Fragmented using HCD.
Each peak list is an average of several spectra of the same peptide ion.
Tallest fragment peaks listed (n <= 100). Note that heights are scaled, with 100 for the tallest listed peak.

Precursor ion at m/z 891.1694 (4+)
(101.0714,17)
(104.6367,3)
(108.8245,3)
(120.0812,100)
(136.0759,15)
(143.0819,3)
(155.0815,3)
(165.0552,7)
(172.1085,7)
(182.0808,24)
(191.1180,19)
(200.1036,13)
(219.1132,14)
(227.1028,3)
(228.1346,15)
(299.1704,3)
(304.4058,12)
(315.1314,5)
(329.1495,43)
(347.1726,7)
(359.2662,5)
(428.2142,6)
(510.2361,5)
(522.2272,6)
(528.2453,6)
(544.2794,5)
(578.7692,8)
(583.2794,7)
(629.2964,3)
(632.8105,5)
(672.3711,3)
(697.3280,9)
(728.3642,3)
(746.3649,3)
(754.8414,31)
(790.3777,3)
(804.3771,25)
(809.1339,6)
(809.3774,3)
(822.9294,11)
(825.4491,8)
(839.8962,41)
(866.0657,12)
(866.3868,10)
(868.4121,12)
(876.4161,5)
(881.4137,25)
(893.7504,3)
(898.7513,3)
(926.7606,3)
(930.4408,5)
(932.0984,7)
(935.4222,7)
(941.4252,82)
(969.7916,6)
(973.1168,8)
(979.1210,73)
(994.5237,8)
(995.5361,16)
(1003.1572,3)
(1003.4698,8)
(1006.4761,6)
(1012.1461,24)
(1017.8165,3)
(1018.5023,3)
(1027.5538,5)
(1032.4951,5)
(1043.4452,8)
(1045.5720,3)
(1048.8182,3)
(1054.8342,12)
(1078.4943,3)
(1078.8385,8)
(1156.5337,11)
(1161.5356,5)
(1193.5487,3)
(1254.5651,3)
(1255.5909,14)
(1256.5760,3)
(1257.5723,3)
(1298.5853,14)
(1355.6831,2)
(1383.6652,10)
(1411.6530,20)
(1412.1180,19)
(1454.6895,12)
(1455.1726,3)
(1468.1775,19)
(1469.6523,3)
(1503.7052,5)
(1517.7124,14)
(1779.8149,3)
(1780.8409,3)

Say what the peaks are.
101.0714: imm. Q; 120.0812: imm. F; 136.0759: imm. Y; 143.0819: b2; 172.1085: QA-CO internal; 182.0808: y1; 191.1180: AF-CO internal; 200.1036: QA internal; 219.1132: AF internal; 227.1028: PE internal; 228.1346: VQ internal; 299.1704: VQA internal; 315.1314: b4; 329.1495: y2; 347.1726: QAF internal; 428.2142: b5; 510.2361: y4-H2O; 528.2453: y4; 583.2794: b10²⁺; 632.8105: b11²⁺; 697.3280: b12²⁺; 754.8414: b13²⁺; 804.3771: b14²⁺; 839.8962: b15²⁺; 866.0657: b23³⁺; 866.3868: b23³⁺ M+1; 881.4137: b16-H2O²⁺; 930.4408: b17-NH3²⁺; 941.4252: b25³⁺; 979.1210: b26³⁺; 1003.4698: b18²⁺; 1012.1461: b27³⁺; 1018.5023: y18-H2O²⁺; 1054.8342: b28³⁺; 1298.5853: b23²⁺; 1411.6530: b25²⁺; 1468.1775: b26²⁺; 1517.7124: b27²⁺; 1779.8149: b16; 1780.8409: b16 M+1

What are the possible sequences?
AADGLWEEHRVEDVATPEGFDRDPELVQAFY (confidence 99%)

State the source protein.
NAD-dependent protein deacylase (cobB, P75960), residues 62 to 92.

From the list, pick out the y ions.
y1, y2 and y4.

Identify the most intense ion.
The m/z 120.0812 peak is imm. F, meaning the immonium ion of phenylalanine.